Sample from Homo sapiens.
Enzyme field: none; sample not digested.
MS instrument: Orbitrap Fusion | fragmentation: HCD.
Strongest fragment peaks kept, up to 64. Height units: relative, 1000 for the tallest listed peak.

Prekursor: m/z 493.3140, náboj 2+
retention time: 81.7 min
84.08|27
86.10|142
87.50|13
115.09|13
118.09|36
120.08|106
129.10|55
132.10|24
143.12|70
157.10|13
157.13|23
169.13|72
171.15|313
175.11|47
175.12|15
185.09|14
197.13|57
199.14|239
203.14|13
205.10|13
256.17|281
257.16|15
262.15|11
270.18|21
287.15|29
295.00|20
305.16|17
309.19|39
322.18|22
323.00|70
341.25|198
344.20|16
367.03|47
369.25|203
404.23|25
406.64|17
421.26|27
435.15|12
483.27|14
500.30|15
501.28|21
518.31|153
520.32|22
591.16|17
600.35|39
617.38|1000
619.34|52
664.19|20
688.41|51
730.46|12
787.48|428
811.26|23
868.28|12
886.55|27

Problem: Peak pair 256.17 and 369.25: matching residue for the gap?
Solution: gap=113.08; residue=leucine or isoleucine (L/I); residue mass=113.08

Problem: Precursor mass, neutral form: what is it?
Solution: 984.613 Da, the result of (m/z minus 1.00728) times 2.

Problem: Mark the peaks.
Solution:
118.09  y1+ +V
421.26  y3+ +FR
520.32  y4+ +V
617.38  y5+ +P
309.19  y5++
730.46  y6+ +I
787.48  y7+ +G
886.55  y8+ +V
199.14  b2+ +VV
256.17  b3+ +G
369.25  b4+ +I
257.16  y2-NH3+
404.23  y3-NH3+
600.35  y5-NH3+
171.15  a2+
341.25  a4+
129.10  internal VG-CO
157.10  internal VG
169.13  internal PV-CO
197.13  internal PV
270.18  internal VGI
344.20  internal PVF
500.30  internal PVFR
86.10  immonium L/I
120.08  immonium F

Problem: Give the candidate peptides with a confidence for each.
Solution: VVGIPVFRV (prob. 99%)

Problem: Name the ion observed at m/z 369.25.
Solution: That's b4+ at m/z 369.25, in other words the first 4 residues (VVGI), charge 1+.

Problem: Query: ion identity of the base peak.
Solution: The m/z 617.38 peak is y5+, meaning the last 5 residues (PVFRV), charge 1+.

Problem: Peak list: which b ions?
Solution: b2, b3 and b4.